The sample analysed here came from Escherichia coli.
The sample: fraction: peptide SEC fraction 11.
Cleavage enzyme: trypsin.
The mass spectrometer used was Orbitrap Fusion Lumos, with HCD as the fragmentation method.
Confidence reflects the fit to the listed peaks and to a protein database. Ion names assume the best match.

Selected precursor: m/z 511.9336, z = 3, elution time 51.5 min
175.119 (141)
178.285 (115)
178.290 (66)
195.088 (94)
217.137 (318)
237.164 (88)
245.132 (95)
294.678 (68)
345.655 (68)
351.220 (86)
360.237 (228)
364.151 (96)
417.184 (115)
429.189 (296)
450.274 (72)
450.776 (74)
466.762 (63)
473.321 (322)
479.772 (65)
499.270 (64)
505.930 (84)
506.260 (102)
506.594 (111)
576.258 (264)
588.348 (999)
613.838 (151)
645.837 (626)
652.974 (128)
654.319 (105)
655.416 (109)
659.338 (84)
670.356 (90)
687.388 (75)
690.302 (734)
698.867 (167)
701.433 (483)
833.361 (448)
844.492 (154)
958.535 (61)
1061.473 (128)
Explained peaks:
y1: 175.119
y3: 360.237
y4: 473.321
y4^2: 237.164
y5: 588.348
y5^2: 294.678
y6: 701.433
y6^2: 351.220
y7: 844.492
y8: 958.535
y8^2: 479.772
y11^2: 670.356
y12^2: 698.867
b2: 195.088
b4: 429.189
b5: 576.258
b6: 690.302
b6^2: 345.655
b7: 833.361
b7^2: 417.184
b9: 1061.473
p-H2O^3: 505.930
p-NH3^3: 506.260
p-NH3^3 13C: 506.594
First choice: HGYAFNE(me)LDLGKR
Certainty: 90%
PTMs: methylation on E7; Chemical formula: C69H104N20O20; Share of listed intensity explained: 71%; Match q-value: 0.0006; Protein match: Macrodomain Ori protein (maoP, P0ADN4); Organism: Escherichia coli; Observed mass: 1532.779 Da